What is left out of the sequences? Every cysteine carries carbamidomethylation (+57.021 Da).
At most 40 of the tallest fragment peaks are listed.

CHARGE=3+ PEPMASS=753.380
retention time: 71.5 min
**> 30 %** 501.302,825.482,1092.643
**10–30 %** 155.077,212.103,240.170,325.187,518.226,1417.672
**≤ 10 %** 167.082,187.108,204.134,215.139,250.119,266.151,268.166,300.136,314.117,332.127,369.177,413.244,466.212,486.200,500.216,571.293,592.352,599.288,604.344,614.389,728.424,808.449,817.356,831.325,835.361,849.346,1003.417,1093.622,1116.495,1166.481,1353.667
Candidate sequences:
- VSM(ox)PSVSMPSM(ox)PGIPNIPSIGK	80%
- VSMPSVSM(ox)PSM(ox)PGIPNIPSIGK	10%
- something else	10%
These differ only in where the modification sits.
Species: Sordaria macrospora
Explained peaks (best match): 204.134 = y2, 501.302 = y5, 614.389 = y6, 728.424 = y7, 825.482 = y8, 413.244 = y8^2+, 1092.643 = y11, 187.108 = b2, 518.226 = b5, 835.361 = b8, 1166.481 = b11, 808.449 = y8-NH3, 500.216 = b5-H2O, 599.288 = b6-H2O, 817.356 = b8-H2O, 212.103 = internal-PN, 268.166 = internal-PGI, 314.117 = internal-SM(ox)P-H2O, 325.187 = internal-IPN, 332.127 = internal-SM(ox)P, 486.200 = internal-PSM(ox)PG

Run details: The analysed material came from Sordaria macrospora. Experimental condition: strain: R19027 (wild type); genotype: wild type; genome: PRJNA391581; material: mycelium; time: 7 days; medium: BMM liquid medium; method: trypsin digestion, pH 8. The protein sample was treated with trypsin for digestion.